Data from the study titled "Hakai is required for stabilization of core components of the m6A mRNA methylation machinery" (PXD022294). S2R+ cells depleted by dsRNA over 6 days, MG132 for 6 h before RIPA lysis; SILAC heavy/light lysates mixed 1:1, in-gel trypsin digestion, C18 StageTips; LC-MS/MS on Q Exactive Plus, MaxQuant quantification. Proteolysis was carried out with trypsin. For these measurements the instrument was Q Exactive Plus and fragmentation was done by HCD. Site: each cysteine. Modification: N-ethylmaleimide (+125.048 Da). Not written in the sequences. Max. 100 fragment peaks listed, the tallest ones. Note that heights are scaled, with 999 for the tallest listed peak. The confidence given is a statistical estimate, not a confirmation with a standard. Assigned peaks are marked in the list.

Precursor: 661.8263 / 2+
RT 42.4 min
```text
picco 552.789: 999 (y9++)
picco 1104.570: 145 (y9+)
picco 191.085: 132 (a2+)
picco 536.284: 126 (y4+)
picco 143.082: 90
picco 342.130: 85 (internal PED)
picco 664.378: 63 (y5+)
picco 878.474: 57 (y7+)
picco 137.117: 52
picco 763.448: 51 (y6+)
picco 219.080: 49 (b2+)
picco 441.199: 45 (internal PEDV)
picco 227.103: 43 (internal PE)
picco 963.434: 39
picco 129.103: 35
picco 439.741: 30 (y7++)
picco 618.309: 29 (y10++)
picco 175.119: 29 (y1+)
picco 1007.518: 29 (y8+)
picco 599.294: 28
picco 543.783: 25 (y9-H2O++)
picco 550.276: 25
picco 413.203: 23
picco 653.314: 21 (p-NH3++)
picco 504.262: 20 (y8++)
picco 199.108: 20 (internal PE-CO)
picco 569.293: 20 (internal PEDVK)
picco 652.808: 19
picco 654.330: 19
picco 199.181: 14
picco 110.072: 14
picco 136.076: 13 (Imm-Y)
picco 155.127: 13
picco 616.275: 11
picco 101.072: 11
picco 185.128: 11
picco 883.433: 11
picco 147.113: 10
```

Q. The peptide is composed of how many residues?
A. Its length is 11 residues.

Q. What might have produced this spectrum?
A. SMPEDVKPYTR
ID confidence: 0.99
Other candidates: -

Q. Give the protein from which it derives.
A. Phosphoacetylglucosamine mutase (nst, Q9VTZ4), residues 268 to 278.